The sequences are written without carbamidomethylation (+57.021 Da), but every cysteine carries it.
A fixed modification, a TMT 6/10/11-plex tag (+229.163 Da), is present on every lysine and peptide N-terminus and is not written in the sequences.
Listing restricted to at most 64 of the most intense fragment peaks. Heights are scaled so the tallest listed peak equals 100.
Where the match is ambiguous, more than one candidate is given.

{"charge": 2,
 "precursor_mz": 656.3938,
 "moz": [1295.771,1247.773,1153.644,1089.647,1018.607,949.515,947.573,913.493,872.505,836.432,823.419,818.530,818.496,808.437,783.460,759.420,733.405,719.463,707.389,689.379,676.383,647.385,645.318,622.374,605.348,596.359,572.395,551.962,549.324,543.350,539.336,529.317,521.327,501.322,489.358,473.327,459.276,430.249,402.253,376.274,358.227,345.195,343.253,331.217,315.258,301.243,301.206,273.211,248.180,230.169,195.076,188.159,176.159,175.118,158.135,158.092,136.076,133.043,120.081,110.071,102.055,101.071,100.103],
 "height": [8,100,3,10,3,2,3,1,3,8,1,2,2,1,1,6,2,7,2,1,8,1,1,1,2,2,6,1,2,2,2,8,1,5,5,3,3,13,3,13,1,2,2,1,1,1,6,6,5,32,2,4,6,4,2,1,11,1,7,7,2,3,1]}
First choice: AEVFM[Oxidation]IK, very high, 99%
Mods: oxidation on M5
Molecular formula: C55[13C]8H104N10[15N]2O15S
Calculated mass: 1310.7674 Da
Error: +4.3 ppm
Explained intensity: 38%
Protein match: Uncharacterized protein (NEMVEDRAFT_v1g174172, A7STJ8)
Species: Nematostella vectensis
Precursor neutral mass: 1310.773 Da
Residues the ladder does not order: none
Fragment assignments: 102.055 (imm. E), 120.081 (imm. F), 230.169 (intact tag), 273.211 (a1), 301.206 (b1), 376.274 (y1), 402.253 (a2), 430.249 (b2), 489.358 (y2), 501.322 (a3), 529.317 (b3), 572.395 (y3-64), 647.385 (precursor-18^2+), 676.383 (b4), 719.463 (y4-64), 759.420 (b5-64), 783.460 (y4), 818.530 (y5-64), 823.419 (b5), 872.505 (b6-64), 947.573 (y6-64)

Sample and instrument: Organism(s): Nematostella vectensis. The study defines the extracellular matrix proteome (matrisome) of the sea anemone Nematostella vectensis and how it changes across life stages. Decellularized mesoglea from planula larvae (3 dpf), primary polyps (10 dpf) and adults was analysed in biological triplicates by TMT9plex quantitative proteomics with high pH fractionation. Conditions of this sample: material: decellularized mesoglea (extracellular matrix). Proteins were proteolysed with trypsin. The mass spectrometer was Q Exactive.